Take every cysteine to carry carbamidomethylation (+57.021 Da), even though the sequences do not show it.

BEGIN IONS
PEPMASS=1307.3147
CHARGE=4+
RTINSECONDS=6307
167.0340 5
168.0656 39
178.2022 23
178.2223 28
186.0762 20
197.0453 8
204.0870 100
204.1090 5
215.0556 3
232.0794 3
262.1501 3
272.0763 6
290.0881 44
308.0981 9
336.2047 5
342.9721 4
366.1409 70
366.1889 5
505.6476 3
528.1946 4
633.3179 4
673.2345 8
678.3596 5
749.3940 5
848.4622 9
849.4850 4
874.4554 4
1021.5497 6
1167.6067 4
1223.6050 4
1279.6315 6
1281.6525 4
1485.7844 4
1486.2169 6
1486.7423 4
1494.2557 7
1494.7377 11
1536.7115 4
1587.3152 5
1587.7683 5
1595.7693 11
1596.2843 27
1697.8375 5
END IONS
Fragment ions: 262.1501 [y2 +SR] | 633.3179 [y5 +EEI] | 874.4554 [y7 +QL] | 1021.5497 [y8 +F] | 1279.6315 [y11 +GSN] | 336.2047 [b3 +VVH] | 678.3596 [b7] | 749.3940 [b8 +A] | 848.4622 [b9 +V] | 1167.6067 [b12 +TAF] | 1281.6525 [b13 +N] | 366.1889 [b8-18^2] | 168.0656 [HexNAc-2H2O] | 186.0762 [HexNAc-H2O] | 204.0870 [HexNAc] | 290.0881 [NeuGc-H2O] | 308.0981 [NeuGc] | 366.1409 [HexHexNAc] | 528.1946 [Hex2HexNAc] | 1494.2557 [Y0^2] | 1595.7693 [Y1^2] | 1596.2843 [Y1^2 M+1]
Likeliest peptide: VVHAAEAAVTAFNAQNN(+2236.76)GSNFQLEEISR selected as M+2
Match confidence: fairly high
Calculated monoisotopic mass: 5223.2156 Da
Share of listed intensity explained: 73%
Backbone bonds with an ion: 11 of 27
Measured neutral mass: 5225.230 Da (M+2 peak)

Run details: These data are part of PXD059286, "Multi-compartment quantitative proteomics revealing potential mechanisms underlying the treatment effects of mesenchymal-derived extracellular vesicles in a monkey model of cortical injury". Sample source (organism): Macaca mulatta. Experimental condition: material: depleted plasma; health: cortical injury of primary motor cortex; time: 14 days after injury (before second infusion). enzyme=trypsin. Instrument used: Orbitrap Fusion Lumos. Fragmentation used: HCD.